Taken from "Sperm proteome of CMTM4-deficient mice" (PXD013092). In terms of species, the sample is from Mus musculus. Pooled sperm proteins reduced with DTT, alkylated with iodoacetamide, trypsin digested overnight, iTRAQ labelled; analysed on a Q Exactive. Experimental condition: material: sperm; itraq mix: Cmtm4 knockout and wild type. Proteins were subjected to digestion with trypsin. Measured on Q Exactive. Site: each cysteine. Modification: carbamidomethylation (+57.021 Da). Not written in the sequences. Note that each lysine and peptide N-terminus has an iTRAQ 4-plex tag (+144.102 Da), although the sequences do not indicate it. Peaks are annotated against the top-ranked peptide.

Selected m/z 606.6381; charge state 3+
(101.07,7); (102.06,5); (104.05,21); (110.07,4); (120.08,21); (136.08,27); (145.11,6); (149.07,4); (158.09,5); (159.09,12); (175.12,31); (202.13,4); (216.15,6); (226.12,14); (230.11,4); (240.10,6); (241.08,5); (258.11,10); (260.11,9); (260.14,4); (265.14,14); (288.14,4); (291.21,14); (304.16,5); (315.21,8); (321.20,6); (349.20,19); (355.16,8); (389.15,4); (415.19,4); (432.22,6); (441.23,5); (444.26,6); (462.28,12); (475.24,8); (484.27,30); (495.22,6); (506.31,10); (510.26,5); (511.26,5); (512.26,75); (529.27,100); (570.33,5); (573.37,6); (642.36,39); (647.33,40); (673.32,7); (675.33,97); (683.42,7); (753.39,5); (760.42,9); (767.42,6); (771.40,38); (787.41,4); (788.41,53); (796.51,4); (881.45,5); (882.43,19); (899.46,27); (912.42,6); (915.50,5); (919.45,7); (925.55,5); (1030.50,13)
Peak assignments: y1 +R 175.12, y2 +E 304.16, y3 +Q 432.22, y4 +P 529.27, y4 2+ 265.14, y5 +L 642.36, y6 +E 771.40, y7 +Q 899.46, y8 +M 1030.50, b1 +G 202.13, b2 +F 349.20, b3 +Y 512.26, b4 +Y 675.33, b5 +L 788.41, b6 +M 919.45, y1-NH3 158.09, y3-NH3 415.19, y4-H2O 511.26, y6-H2O 753.39, y7-H2O 881.45, y7-NH3 882.43, y7-H2O 2+ 441.23, a2 321.20, a3 484.27, a4 647.33, a5 760.42, internal-PQ 226.12, internal-QE-CO 230.11, internal-QE-H2O 240.10, internal-QE 258.11, internal-MQ 260.11, internal-PQE 355.16, internal-MQE 389.15, immonium Q 101.07, immonium E 102.06, immonium M 104.05, immonium F 120.08, immonium Y 136.08, tag ion 145.11
ID: GFYYLMQELPQER 0.99
Modifications: only the fixed ones
Monoisotopic mass: 1816.8940 Da
Precursor error: -0.8 ppm
Intensity explained: 83%
Backbone bonds with an ion: 12 of 12
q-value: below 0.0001
Species: Mus musculus
Measured neutral mass: 1816.892 Da